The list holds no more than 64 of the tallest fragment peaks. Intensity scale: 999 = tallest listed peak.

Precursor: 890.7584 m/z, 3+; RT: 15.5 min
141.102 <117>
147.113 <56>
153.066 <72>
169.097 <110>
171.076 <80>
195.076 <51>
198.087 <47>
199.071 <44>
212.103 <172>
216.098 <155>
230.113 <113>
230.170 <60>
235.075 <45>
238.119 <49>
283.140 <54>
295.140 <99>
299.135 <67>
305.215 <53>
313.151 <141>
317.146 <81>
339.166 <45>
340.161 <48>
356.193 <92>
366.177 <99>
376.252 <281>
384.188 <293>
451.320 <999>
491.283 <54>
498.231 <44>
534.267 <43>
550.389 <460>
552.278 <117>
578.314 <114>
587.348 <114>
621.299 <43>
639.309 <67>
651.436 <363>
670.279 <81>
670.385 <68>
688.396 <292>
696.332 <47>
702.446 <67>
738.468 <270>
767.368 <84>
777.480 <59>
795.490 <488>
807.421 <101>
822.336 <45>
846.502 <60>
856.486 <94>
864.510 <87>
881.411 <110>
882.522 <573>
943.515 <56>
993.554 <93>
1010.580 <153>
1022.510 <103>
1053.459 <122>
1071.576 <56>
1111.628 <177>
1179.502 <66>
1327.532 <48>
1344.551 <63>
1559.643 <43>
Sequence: APNTPASGANGDGSM(ox)SQTQSGSTVK(tmtpro) [very strong]
PTMs: oxidation on M15 and a TMTpro tag on K25; Formula: C100[13C]7H177N31[15N]2O44S; Calculated monoisotopic mass: 2669.2523 Da; Precursor error: +0.4 ppm; Intensity explained: 75%; Bonds covered: 18 of 24; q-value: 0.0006; Protein: Protease 1 (P15636); Protein positions: 287-311; Taxon: Achromobacter lyticus
Fragment matches:
141.102 <117> (a2)
147.113 <56> (?)
153.066 <72> (?)
169.097 <110> (b2)
171.076 <80> (?)
195.076 <51> (?)
198.087 <47> (internal NT-H2O)
199.071 <44> (?)
212.103 <172> (internal PN)
216.098 <155> (internal NT)
230.113 <113> (internal QT)
230.170 <60> (?)
235.075 <45> (internal SM(ox))
238.119 <49> (?)
283.140 <54> (b3)
295.140 <99> (internal PNT-H2O)
299.135 <67> (internal SQT-H2O)
305.215 <53> (tag ion)
313.151 <141> (internal PNT)
317.146 <81> (internal SQT)
339.166 <45> (?)
340.161 <48> (?)
356.193 <92> (a4)
366.177 <99> (b4-H2O)
376.252 <281> (?)
384.188 <293> (b4)
451.320 <999> (y1)
491.283 <54> (?)
498.231 <44> (internal PASGAN)
534.267 <43> (b6-H2O)
550.389 <460> (y2)
552.278 <117> (b6)
578.314 <114> (?)
587.348 <114> (?)
621.299 <43> (b7-H2O)
639.309 <67> (b7)
651.436 <363> (y3)
670.279 <81> (?)
670.385 <68> (?)
688.396 <292> (?)
696.332 <47> (b8)
702.446 <67> (?)
738.468 <270> (y4)
767.368 <84> (b9)
777.480 <59> (y5-H2O)
795.490 <488> (y5)
807.421 <101> (?)
822.336 <45> (?)
846.502 <60> (?)
856.486 <94> (?)
864.510 <87> (y6-H2O)
881.411 <110> (b10)
882.522 <573> (y6)
943.515 <56> (?)
993.554 <93> (y7-NH3)
1010.580 <153> (y7)
1022.510 <103> (?)
1053.459 <122> (b12)
1071.576 <56> (?)
1111.628 <177> (y8)
1179.502 <66> (b14-H2O)
1327.532 <48> (b15-NH3)
1344.551 <63> (b15)
1559.643 <43> (b17)

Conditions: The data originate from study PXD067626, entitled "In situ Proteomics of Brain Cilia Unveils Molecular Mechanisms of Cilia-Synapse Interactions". The origin of the sample is Mus musculus. Sample details: extract: streptavidin-enriched biotinylated proteins; fraction: fraction 3. Digestion was done with trypsin. Which fragmentation method? HCD.